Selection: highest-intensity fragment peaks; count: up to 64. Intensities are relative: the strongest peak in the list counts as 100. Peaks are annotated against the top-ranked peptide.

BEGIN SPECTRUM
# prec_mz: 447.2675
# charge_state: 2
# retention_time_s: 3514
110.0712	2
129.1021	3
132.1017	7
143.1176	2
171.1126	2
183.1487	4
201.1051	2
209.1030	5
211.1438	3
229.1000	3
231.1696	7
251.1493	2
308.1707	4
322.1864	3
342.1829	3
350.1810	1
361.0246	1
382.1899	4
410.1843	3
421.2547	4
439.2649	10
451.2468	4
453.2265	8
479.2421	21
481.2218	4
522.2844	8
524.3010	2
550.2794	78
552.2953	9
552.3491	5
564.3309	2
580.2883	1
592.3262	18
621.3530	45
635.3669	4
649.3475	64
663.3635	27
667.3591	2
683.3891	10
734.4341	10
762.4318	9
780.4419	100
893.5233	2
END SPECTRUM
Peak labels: 132.1017 -> y1 +L, 231.1696 -> y2 +V, 439.2649 -> y4 +HA, 552.3491 -> y5 +I, 683.3891 -> y6 +M, 780.4419 -> y7 +P, 211.1438 -> b2 +IP, 342.1829 -> b3 +M, 592.3262 -> b5 +IH, 663.3635 -> b6 +A, 762.4318 -> b7 +V, 421.2547 -> y4-H2O, 183.1487 -> a2, 564.3309 -> a5, 635.3669 -> a6, 734.4341 -> a7, 893.5233 -> parent, 143.1176 -> int AV-CO, 171.1126 -> int AV, 201.1051 -> int PM-CO, 209.1030 -> int HA, 229.1000 -> int PM, 251.1493 -> int IH, 308.1707 -> int HAV, 322.1864 -> int IHA, 382.1899 -> int MIH, 453.2265 -> int MIHA, 479.2421 -> int PMIH, 550.2794 -> int PMIHA, 649.3475 -> int PMIHAV, 110.0712 -> imm. H
First choice: IPMIHAVL, confident
Formula: C42H72N10O9S; Calculated mass: 892.5204 Da; Precursor mass error: +0.0 ppm; Share of listed intensity explained: 84%; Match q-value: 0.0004; Source protein: ATP-dependent RNA helicase DDX24 (DDX24, Q9GZR7); Position in protein: 249-256

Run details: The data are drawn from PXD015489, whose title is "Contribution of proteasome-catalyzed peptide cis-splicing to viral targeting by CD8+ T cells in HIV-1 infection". The sample originates from Homo sapiens. Conditions of this sample: strain: C8166; material: T cell line cells; treatment: uninfected; extract: HLA class I-bound peptides (W6/32 immunoprecipitation). Protease: none. Instrument | Orbitrap Fusion Lumos.